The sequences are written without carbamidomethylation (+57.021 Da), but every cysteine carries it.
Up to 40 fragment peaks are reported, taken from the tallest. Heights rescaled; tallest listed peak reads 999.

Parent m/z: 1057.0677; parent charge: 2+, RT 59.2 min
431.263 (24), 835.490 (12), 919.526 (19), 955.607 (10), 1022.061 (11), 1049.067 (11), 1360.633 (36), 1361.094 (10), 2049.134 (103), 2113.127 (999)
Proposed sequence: AGM(ox)PAGAETIKDGQLLIGQVK
Confidence in the match: low, 60%
Neutral mass: 2112.121 Da
Ion assignments:
431.263 24 y4
835.490 12 y16²⁺
919.526 19 y18²⁺
955.607 10 y9
1022.061 11 ?
1049.067 11 ?
1360.633 36 ?
1361.094 10 ?
2049.134 103 ?
2113.127 999 precursor

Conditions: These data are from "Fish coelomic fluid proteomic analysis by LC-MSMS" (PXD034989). Cleavage enzyme: trypsin. The experiment used timsTOF Pro as its mass spectrometer.